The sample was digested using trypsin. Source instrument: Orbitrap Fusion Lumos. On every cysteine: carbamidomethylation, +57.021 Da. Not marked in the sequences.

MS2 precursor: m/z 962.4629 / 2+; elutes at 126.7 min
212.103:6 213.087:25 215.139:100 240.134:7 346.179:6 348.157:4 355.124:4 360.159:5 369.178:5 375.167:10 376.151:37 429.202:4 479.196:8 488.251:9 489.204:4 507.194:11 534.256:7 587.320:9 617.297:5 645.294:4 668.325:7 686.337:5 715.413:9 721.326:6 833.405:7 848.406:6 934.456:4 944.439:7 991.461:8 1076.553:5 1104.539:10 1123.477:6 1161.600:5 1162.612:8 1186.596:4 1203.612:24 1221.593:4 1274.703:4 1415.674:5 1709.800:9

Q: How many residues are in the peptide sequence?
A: Number of residues: 16.

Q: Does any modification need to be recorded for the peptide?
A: The answer is no.

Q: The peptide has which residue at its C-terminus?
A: That is valine (V).

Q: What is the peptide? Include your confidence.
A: MDLEKPNYIVPDYMPV
How sure: confident
Not ruled out: nothing close

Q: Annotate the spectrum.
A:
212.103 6 PN internal
213.087 25 PD internal
215.139 100 y2
240.134 7 n/a
346.179 6 y3
348.157 4 n/a
355.124 4 n/a
360.159 5 b3
369.178 5 n/a
375.167 10 PNY internal
376.151 37 PDY internal
429.202 4 n/a
479.196 8 n/a
488.251 9 PNYI internal
489.204 4 b4
507.194 11 PDYM internal
534.256 7 n/a
587.320 9 PNYIV internal
617.297 5 b5
645.294 4 n/a
668.325 7 n/a
686.337 5 n/a
715.413 9 n/a
721.326 6 y6
833.405 7 n/a
848.406 6 n/a
934.456 4 n/a
944.439 7 n/a
991.461 8 b8
1076.553 5 n/a
1104.539 10 b9
1123.477 6 n/a
1161.600 5 n/a
1162.612 8 n/a
1186.596 4 b10-NH3
1203.612 24 b10
1221.593 4 n/a
1274.703 4 n/a
1415.674 5 b12
1709.800 9 b14

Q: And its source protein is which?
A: Cytoplasmic dynein 1 heavy chain 1 (DYNC1H1, Q14204), residues 3113 to 3128.

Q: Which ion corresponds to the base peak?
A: m/z 215.139 corresponds to y2, i.e. the last 2 residues (PV), charge 1+.

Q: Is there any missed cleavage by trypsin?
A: It has none.